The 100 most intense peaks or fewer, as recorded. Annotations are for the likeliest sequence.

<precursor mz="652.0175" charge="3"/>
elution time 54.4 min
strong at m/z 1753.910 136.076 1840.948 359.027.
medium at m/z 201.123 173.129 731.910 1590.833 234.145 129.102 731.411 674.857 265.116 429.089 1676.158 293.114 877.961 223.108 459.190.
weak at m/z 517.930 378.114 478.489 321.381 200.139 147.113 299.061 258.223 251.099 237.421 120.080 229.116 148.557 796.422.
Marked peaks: 147.113 is y1 | 234.145 is y2 | 674.857 is y12^2+ | 731.411 is y13^2+ | 1590.833 is y14 | 1753.910 is y15 | 1840.948 is y16 | 201.123 is b2 | 129.102 is y1-18 | 173.129 is a2 | 265.116 is internal-YE-28 | 293.114 is internal-YE | 136.076 is imm. Y
Candidate: LSYEISTLEKDVDKVSK - very likely
Elemental formula: C86H144N20O31
Precursor error: +0.0 ppm
From protein: Heat shock protein 101 (PF3D7_1116800, Q8IIJ8)
Protein positions: 451-467
Taxon: Plasmodium falciparum

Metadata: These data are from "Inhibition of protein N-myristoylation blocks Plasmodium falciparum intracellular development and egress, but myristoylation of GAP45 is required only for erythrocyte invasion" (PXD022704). Sample origin: Plasmodium falciparum 3D7. Experimental condition: strain: 3D7; material: schizont-stage parasites (saponin-lysed infected erythrocytes); treatment: vehicle (DMSO); time: 11 hours labelling, 34 to 45 hours post-invasion; medium: RPMI 1640 with Albumax II; extract: YnMyr-labelled proteins, neutravidin enriched. Protein digestion was performed with trypsin. Instrument = Q Exactive.